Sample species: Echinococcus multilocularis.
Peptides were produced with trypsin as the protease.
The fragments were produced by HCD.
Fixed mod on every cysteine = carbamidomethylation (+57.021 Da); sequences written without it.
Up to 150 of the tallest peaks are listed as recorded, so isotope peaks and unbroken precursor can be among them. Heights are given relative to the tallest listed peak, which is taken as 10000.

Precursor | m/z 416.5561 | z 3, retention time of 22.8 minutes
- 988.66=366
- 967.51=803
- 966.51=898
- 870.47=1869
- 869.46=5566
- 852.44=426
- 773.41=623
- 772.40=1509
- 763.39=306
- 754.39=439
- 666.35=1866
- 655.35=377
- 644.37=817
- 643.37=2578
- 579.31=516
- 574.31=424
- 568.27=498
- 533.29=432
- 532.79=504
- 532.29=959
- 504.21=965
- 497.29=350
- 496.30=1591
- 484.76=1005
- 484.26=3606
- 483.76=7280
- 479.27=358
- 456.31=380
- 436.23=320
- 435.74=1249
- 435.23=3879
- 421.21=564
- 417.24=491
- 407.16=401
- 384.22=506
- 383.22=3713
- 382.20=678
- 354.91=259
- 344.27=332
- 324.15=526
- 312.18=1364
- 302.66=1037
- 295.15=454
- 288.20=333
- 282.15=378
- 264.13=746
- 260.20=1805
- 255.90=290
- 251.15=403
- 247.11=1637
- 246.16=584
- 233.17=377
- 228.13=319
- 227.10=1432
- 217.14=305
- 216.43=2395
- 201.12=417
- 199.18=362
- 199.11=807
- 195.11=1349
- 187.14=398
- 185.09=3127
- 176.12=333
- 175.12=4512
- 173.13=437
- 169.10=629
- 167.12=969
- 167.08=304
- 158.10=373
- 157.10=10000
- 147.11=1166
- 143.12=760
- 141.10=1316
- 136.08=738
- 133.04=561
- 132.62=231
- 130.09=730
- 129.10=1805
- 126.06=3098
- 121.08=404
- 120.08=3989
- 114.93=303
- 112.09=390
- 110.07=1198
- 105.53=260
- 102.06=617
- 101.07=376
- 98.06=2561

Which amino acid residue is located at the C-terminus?
That is arginine (R).

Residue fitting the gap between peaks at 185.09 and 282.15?
With a residue mass of 97.05, proline (P) matches the gap of 97.06.

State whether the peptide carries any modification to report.
The answer is no.

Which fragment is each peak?
mz,ion
102.06,E immonium
110.07,H immonium
112.09,R-NH3 immonium
120.08,F immonium
121.08,F immonium isotope
157.10,a2+
158.10,a2+ isotope
167.08,b2-H2O+
167.12,internal-PP-CO
175.12,y1+
176.12,y1+ isotope
185.09,b2+
195.11,internal-PP
199.11,internal-PE-CO
227.10,internal-PE
264.13,b3-H2O+
282.15,b3+
295.15,y2-NH3+
312.18,y2+
324.15,internal-PPE
383.22,y3+
384.22,y3+ isotope
421.21,internal-PPPE
435.23,y7++
435.74,y7++ isotope
436.23,y7++ 2nd isotope
479.27,y4-NH3+
483.76,y8++
484.26,y8++ isotope
484.76,y8++ 2nd isotope
496.30,y4+
532.29,y9++
532.79,y9++ isotope
533.29,y9++ 2nd isotope
568.27,internal-PPPEF
643.37,y5+
644.37,y5+ isotope
655.35,internal-PPEFIA
754.39,y6-H2O+
772.40,y6+
773.41,y6+ isotope
852.44,y7-NH3+
869.46,y7+
870.47,y7+ isotope
966.51,y8+
967.51,y8+ isotope

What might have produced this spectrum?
{"SPPPPEFIAHR": "very strong, 99%"}

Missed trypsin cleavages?
None present.